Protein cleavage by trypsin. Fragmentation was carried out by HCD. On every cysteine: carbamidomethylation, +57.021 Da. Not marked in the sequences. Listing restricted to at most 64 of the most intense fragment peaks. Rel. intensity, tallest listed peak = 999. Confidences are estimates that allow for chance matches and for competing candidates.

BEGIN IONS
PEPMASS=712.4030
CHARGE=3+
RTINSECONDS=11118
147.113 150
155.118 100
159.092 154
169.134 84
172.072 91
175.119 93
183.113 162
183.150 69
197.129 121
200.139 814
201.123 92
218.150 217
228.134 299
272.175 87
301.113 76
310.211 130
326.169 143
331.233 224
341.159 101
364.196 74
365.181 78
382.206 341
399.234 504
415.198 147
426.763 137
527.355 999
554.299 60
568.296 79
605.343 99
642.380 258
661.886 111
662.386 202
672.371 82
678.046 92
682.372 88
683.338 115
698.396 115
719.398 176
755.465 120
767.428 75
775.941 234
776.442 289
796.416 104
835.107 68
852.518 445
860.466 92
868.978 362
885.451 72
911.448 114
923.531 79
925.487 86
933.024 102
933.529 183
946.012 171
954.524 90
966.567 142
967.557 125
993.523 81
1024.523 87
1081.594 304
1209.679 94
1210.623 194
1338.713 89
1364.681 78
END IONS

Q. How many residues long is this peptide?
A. It contains 18 residues.

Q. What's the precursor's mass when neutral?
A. Neutral mass = 3 × (m/z − 1.00728) = 2134.187 Da.

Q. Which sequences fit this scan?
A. [Carbamyl]-NLKWLDLKDNPLDPVLAK
How sure: strong
Other contenders: NLK[Carbamyl]WLDLKDNPLDPVLAK (very weak)
Same sequence; the site is what is uncertain.

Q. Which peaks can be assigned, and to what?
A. 147.11 -> y1 +K | 218.15 -> y2 +A | 331.23 -> y3 +L | 527.36 -> y5 +PV | 642.38 -> y6 +D | 755.47 -> y7 +L | 852.52 -> y8 +P | 426.76 -> y8++ | 966.57 -> y9 +N | 1081.59 -> y10 +D | 1209.68 -> y11 +K | 605.34 -> y11++ | 661.89 -> y12++ +L | 719.40 -> y13++ +D | 775.94 -> y14++ +L | 868.98 -> y15++ +W | 933.02 -> y16++ +K | 399.23 -> b3 +[Carbamyl]-NLK | 698.40 -> b5 +WL | 200.14 -> y2-H2O | 201.12 -> y2-NH3 | 767.43 -> y14-NH3++ | 860.47 -> y15-NH3++ | 382.21 -> b3-NH3 | 169.13 -> internal PV-CO | 197.13 -> internal PV | 310.21 -> internal PVL | 326.17 -> internal PLD | 415.20 -> internal WLD | 159.09 -> imm(W) | 776.44 -> y14++ isotope | 933.53 -> y16++ isotope